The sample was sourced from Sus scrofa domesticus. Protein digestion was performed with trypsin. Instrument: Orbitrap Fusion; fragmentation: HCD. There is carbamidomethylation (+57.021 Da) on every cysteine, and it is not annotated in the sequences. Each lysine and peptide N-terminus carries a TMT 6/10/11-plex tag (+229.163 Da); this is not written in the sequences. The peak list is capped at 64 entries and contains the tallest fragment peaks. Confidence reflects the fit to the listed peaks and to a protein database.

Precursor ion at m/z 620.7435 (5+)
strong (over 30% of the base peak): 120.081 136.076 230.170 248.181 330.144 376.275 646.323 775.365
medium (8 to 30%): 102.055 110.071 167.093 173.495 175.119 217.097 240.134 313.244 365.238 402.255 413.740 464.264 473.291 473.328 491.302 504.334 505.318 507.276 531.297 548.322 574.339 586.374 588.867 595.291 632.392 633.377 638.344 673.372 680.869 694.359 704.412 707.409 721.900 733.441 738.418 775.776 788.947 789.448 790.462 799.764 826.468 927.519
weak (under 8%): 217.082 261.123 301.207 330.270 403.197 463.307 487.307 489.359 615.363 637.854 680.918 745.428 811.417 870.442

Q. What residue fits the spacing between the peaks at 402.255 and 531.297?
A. The gap equals 129.042 and corresponds to glutamate (E), which has a residue mass of 129.043.

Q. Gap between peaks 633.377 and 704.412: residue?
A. Delta = 71.035; match: alanine (A) (residue mass 71.037).

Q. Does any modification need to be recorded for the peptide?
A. None.

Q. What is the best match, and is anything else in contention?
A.
  ATEDELDKYSEALKDAQEK (very high, 99%)

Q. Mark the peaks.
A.
230.170: tag ion
376.275: y1
775.365: b5
646.323: b4
136.076: imm Y
531.297: b3
505.318: y2
402.255: b2
680.869: b8++
633.377: y3
586.374: LDK internal
789.448: y10++ isotope
102.055: imm E
775.776: y14+++
704.412: y4
788.947: y10++
680.918: y8++
745.428: y9++
615.363: y3-H2O
487.307: y2-H2O
301.207: b1
870.442: b11++

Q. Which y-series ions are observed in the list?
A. y1, y2, y3, y4, y8, y9, y10 and y14.

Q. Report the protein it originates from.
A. Tropomyosin alpha-1 chain (A0A8D0N7F0), residues 92 to 110 (shared; other genes: 6).